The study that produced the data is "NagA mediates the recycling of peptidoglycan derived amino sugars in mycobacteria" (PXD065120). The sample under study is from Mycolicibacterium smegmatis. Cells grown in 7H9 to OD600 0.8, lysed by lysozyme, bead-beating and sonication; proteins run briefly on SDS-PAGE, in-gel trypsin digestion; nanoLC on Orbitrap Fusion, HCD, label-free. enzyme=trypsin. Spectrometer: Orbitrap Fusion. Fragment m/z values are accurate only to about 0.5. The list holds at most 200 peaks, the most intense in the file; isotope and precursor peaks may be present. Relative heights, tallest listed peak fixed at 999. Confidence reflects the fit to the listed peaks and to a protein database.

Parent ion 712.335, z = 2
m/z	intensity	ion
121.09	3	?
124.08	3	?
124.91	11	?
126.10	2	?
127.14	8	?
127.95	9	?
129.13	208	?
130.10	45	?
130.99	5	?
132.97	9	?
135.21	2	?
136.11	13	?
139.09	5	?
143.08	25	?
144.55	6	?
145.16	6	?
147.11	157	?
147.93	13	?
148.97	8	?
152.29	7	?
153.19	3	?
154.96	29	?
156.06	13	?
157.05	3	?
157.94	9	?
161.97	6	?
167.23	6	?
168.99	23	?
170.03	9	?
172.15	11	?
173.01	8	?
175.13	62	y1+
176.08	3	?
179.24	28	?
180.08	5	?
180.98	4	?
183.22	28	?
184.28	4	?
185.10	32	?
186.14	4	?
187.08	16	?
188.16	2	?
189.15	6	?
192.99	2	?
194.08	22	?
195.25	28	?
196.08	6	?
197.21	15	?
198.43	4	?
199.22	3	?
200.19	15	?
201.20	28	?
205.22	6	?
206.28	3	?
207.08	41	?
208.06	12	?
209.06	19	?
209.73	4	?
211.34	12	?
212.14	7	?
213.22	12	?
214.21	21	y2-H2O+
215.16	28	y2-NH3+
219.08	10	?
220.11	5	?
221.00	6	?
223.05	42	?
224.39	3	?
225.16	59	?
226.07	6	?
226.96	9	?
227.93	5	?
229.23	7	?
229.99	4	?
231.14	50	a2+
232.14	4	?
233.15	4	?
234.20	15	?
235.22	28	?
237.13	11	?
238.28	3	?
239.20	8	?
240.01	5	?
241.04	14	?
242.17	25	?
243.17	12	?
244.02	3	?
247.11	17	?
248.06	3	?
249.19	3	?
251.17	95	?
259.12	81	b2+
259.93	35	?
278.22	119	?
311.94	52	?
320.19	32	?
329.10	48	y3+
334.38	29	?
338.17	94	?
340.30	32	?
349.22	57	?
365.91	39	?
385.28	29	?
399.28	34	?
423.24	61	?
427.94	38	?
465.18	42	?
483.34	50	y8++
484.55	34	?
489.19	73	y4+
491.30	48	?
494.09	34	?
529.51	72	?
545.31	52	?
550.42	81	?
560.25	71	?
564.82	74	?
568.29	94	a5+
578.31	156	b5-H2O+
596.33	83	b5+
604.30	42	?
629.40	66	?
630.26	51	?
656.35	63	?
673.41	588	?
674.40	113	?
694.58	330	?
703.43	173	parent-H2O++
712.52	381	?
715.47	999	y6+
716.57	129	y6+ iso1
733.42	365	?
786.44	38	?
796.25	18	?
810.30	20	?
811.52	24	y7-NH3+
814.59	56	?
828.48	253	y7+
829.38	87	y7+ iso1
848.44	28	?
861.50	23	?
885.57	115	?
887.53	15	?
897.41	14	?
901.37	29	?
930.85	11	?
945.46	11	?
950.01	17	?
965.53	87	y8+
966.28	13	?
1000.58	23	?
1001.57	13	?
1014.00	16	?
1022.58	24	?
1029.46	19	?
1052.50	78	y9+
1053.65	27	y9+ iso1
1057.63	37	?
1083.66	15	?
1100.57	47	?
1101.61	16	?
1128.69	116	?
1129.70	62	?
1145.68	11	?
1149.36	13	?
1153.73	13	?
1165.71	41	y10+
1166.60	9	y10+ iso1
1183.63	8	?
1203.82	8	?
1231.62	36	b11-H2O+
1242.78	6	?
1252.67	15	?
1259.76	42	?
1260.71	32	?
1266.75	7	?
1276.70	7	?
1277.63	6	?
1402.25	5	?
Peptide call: EELSHLPEC[+57.0215]PGR
Confidence: high
Modified residues: carbamidomethylation on C9
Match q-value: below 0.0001